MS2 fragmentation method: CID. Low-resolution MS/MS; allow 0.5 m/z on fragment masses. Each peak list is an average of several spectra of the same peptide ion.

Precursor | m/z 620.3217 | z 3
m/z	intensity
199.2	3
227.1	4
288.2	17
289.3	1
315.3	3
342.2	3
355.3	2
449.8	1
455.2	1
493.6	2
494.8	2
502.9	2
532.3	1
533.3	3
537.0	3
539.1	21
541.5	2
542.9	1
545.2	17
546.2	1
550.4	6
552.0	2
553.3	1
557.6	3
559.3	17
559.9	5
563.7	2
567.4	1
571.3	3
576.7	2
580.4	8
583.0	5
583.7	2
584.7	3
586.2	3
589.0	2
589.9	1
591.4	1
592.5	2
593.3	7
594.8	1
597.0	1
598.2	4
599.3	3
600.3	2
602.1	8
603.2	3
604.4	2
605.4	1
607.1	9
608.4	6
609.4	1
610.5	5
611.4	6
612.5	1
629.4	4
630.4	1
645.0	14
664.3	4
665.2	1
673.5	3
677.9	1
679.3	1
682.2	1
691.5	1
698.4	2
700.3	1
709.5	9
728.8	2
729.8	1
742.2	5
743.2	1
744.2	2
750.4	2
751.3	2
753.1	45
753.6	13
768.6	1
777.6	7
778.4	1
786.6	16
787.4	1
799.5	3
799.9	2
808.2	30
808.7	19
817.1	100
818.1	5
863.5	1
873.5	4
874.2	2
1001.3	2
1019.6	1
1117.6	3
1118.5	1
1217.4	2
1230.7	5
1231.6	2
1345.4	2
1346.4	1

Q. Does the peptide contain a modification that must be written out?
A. No, there is none to report.

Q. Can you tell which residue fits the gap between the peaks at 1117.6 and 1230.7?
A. The spacing of 113.1 matches leucine or isoleucine (L/I), whose residue mass is 113.1.

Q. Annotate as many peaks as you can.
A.
ion	m/z
y(2)+ +IR	288.2
y(5)+ +PED	629.4
y(5)++	315.3
y(8)++ +SRL	493.6
y(9)++ +S	537.0
y(10)++ +S	580.4
y(11)++ +E	645.0
y(12)++ +E	709.5
y(13)++ +S	753.1
y(14)++ +Q	817.1
y(14)+++	545.2
y(15)++ +L	873.5
b(2)+ +LL	227.1
b(5)+ +QSE	571.3
b(10)+	1117.6
b(10)++	559.3
b(11)+ +L	1230.7
b(12)++ +P	664.3
b(14)++ +ED	786.6
y(5)-H2O+	611.4
y(14)-H2O++	808.2
y(14)-NH3++	808.7
y(14)-H2O+++	539.1
b(11)-H2O++	607.1
a(2)+	199.2
y(5)-H2O+ iso1	612.5
y(5)+ iso1	630.4
b(10)+ iso1	1118.5
b(11)+ iso1	1231.6

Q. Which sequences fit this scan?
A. {"LLQSEESSSRLPEDIR": "99%"}

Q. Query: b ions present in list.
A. b2, b5, b10, b11, b12 and b14.